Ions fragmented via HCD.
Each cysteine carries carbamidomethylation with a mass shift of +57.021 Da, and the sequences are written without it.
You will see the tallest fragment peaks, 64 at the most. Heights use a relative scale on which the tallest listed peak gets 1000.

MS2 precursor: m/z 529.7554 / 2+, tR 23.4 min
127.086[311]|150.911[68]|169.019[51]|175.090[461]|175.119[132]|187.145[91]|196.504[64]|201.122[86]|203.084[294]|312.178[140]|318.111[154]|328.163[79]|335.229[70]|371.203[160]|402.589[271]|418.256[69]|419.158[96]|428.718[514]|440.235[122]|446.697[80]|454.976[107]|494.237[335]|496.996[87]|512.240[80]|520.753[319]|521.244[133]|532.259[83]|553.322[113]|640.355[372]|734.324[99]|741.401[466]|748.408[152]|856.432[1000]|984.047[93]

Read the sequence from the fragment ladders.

A precursor at m/z 529.7554 with charge 2+ means a neutral mass of 1057.496 Da.

The y ladder begins at 19.018 (water plus a proton) and is read from the C-terminus:
y1 175.119: +156.101 = R
y2 312.178: +137.059 = H
y3 440.235: +128.057 = Q
y4 553.322: +113.087 = L/I
y5 640.355: +87.033 = S
y6 741.401: +101.046 = T
y7 856.432: +115.031 = D
MH+ - last y ion: 202.07 = a gap consistent with A + M, or D + S

b ions read from the N-terminal end; the starting point is a proton (1.007):
b2 203.084: +202.077 = a gap consistent with A + M, or D + S, or T + T
b3 318.111: +115.027 = D
b4 419.158: +101.047 = T

These singly charged ions give only part of the sequence: [gap 202.077]DTSLQHR. L = Leu or Ile.

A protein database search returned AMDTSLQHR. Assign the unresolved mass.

Gap 202.077 -> AM (202.078)
Total: 1057.497 Da calculated, 1057.496 Da from the precursor.

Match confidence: very high
Ions assigned: a2 175.090; y1 175.119; SL internal 201.122; b2 203.084; y2 312.178; b3 318.111; y6 2+ 371.203; b4 419.158; y7 2+ 428.718; y3 440.235; y8 2+ 494.237; prec-H2O 2+ 520.753; prec-NH3 2+ 521.244; y4 553.322; y5 640.355; y6 741.401; y7 856.432